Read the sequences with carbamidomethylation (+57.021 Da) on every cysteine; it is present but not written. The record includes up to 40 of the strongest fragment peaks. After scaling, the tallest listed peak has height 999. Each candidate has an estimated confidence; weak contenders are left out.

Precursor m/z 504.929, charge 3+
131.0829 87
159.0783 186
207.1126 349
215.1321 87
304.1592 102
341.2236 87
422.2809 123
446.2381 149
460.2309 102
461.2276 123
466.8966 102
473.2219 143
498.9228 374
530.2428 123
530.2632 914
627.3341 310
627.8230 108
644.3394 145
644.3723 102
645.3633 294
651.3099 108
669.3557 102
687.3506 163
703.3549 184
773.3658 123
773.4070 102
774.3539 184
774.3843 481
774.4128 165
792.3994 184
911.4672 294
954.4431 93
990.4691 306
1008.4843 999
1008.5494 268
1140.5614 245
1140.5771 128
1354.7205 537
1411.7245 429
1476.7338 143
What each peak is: 422.2809 = y3+ +FKK, 911.4672 = y7+, 1140.5771 = y9+ +TQ, 627.3341 = y10++ +L, 1354.7205 = y11+ +T, 1411.7245 = y12+ +G, 159.0783 = b2+ +TG, 131.0829 = a2+, 498.9228 = precursor-H2O+++
Likeliest peptide: TGTLTQNEM(ox)VFKK 0.99
Modified residues: oxidation on M9
Molecular formula: C65H109N17O22S
Intensity explained: 27%
Cleavages seen: 6 of 12

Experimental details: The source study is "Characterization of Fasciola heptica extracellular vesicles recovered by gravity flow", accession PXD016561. Organism of origin: Fasciola hepatica. The sample was digested using trypsin.